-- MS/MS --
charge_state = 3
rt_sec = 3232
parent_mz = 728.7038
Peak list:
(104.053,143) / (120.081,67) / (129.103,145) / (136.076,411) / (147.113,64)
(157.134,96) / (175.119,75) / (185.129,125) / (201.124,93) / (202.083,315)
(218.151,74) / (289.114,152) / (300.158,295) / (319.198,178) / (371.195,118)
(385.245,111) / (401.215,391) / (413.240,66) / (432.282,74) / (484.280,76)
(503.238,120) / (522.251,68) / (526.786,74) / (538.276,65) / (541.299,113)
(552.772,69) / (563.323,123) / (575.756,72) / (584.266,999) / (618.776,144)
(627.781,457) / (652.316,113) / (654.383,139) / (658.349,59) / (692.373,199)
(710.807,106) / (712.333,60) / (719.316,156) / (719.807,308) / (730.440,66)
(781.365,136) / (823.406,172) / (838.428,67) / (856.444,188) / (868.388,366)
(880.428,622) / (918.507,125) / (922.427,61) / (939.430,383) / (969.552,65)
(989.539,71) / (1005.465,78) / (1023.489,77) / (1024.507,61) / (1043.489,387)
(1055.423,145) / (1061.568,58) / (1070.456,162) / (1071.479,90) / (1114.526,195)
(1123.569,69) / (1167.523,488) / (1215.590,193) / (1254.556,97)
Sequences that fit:
  LADIAGISDITAYGMEMLTAK 99%
Modified residues: none; Intensity explained: 41%; Bonds covered: 18 of 20; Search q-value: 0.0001; Source protein: inorganic diphosphatase (ppaC, Q6M0Q0); Taxon: Methanococcus maripaludis; Order not fixed by the main ion series: L1-A2, S8-D9
Marked peaks: {"880.428": "y8", "136.076": "imm. Y", "1043.489": "y9", "300.158": "b3", "692.373": "y6", "1114.526": "y10", "1215.590": "y11", "856.444": "b9", "319.198": "y3", "823.406": "y7", "129.103": "y1-H2O", "104.053": "imm. M", "654.383": "b7", "185.129": "b2", "563.323": "y5", "371.195": "int. ADIA", "541.299": "b6", "385.245": "a4", "157.134": "a2", "201.124": "y2-NH3", "484.280": "b5", "432.282": "y4", "218.151": "y2", "522.251": "y9(2+)", "838.428": "b9-H2O", "413.240": "b4", "147.113": "y1"}

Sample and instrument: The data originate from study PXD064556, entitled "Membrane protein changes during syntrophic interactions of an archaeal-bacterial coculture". Species in the dataset: Nitratidesulfovibrio vulgaris str. Hildenborough and Methanococcus maripaludis S2. Sample details: treatment: monoculture; material: whole cells; medium: CCMA medium, anaerobic, 37 °C; time: stationary phase. The proteins were cleaved with trypsin. Spectra were recorded on Orbitrap Exploris 480 using HCD fragmentation.